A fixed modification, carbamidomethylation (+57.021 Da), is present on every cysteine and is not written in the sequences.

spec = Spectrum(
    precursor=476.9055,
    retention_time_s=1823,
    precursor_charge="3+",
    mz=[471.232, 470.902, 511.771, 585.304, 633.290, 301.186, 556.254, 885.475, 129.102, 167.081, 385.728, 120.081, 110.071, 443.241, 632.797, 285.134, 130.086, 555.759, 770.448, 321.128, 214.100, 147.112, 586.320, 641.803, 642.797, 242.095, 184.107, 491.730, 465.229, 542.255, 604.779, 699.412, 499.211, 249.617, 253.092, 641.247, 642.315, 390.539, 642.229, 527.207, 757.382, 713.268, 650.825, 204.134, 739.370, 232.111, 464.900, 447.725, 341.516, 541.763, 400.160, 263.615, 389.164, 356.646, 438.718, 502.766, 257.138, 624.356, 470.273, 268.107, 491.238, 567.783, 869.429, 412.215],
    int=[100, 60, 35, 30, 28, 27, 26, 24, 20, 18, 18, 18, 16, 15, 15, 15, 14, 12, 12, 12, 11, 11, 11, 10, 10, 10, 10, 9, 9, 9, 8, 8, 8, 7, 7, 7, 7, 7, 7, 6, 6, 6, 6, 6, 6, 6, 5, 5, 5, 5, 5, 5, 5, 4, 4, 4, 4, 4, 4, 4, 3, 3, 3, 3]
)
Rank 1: QMFHDALREPGK
Reliability: near certain, 99%
PTMs: none
Monoisotopic mass: 1427.6980 Da
Intensity explained: 83%
Taxon: Homo sapiens
Measured neutral mass: 1427.695 Da
Matched peaks: 471.232 parent-NH3^3, 470.902 parent-H2O^3, 511.771 y9^2, 585.304 y10^2, 633.290 b11-NH3^2, 301.186 y3, 556.254 b9-NH3^2, 885.475 y8, 129.102 y1-H2O, 385.728 y7^2, 120.081 immonium F, 110.071 immonium H, 443.241 y8^2, 632.797 b11-H2O^2, 285.134 FH internal, 130.086 y1-NH3, 555.759 b9-H2O^2, 770.448 y7, 321.128 b5-H2O^2, 147.112 y1, 641.803 b11^2, 242.095 b2-H2O, 491.730 b8-NH3^2, 604.779 b10-NH3^2, 699.412 y6, 253.092 HD internal, 641.247 b5-H2O, 642.315 y11-NH3^2, 390.539 y10^3, 642.229 b5-NH3, 527.207 b4-NH3, 713.268 b6-NH3, 650.825 y11^2, 204.134 y2, 232.111 a2, 341.516 y9^3, 400.160 FHD internal, 263.615 b4-H2O^2, 389.164 b3-H2O, 356.646 b6-H2O^2, 502.766 y9-H2O^2, 257.138 FH-CO internal, 470.273 ALRE internal, 491.238 b8-H2O^2, 412.215 y4-H2O

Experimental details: The sample derives from Homo sapiens. Proteolysis was carried out with trypsin. Ions fragmented via HCD.